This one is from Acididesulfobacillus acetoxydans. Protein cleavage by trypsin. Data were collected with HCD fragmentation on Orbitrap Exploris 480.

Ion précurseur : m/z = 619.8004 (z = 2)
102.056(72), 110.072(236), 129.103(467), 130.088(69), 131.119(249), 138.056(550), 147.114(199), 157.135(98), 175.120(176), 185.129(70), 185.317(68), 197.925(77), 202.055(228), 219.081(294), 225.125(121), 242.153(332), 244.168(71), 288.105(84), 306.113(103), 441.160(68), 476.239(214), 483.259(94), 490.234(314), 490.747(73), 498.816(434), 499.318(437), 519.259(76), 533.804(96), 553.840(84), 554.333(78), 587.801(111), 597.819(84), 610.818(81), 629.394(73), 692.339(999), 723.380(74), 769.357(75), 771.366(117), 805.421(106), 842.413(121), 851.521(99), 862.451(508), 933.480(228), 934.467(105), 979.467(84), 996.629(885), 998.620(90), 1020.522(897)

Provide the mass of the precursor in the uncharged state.
Mass (neutral) 1237.586 Da, computed as (m/z − 1.00728) × 2.

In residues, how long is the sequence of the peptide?
12 residues long.

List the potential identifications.
AM[Oxidation]SAGLPESFGR
ID confidence: very high, 99%

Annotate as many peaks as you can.
* 102.06 = E immonium
* 175.12 = y1
* 219.08 = b2
* 242.15 = internal AGL
* 288.11 = b3-H2O
* 306.11 = b3
* 483.26 = b6-CH4SO
* 587.80 = precursor-CH4SO++
* 692.34 = y6
* 805.42 = y7
* 862.45 = y8
* 933.48 = y9
* 1020.52 = y10

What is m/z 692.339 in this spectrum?
m/z 692.339, ion y6, the last 6 residues (PESFGR), charge 1+.

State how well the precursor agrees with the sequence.
Theoretical m/z = 619.7953, thus error = +8.2 ppm.

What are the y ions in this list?
y1, y6, y7, y8, y9 and y10.